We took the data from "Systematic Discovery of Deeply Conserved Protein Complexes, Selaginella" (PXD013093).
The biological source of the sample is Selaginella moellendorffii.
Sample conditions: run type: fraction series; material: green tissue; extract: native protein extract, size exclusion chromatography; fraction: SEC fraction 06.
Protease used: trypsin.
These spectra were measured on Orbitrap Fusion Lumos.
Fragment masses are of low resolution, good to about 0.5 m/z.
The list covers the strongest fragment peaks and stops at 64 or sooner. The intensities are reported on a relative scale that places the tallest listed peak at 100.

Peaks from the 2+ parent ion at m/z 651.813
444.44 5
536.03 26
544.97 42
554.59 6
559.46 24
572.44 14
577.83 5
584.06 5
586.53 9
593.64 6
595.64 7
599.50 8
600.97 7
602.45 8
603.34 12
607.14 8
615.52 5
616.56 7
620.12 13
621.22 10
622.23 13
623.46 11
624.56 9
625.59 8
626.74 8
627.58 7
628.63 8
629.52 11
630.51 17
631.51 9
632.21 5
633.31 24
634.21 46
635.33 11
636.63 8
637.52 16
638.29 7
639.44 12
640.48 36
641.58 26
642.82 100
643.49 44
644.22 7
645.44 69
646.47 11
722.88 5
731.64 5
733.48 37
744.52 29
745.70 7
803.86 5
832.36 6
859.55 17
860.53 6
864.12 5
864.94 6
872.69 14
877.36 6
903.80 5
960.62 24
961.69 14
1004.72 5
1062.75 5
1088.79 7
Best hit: LTQTDVPEEDR
How sure: firm, 99%
Modified residues: none
Elemental formula: C53H87N15O23
Matched intensity: 42%
Neutral mass: 1301.611 Da
Fragment matches: y5 at 645.44; y6 at 744.52; y7 at 859.55; y8 at 960.62; y9 2+ at 544.97; b4 at 444.44; b5 at 559.46; b6-H2O at 640.48; a6 at 630.51; precursor-H2O 2+ at 642.82; y5 isotope at 646.47; y6 isotope at 745.70; y7 isotope at 860.53; y8 isotope at 961.69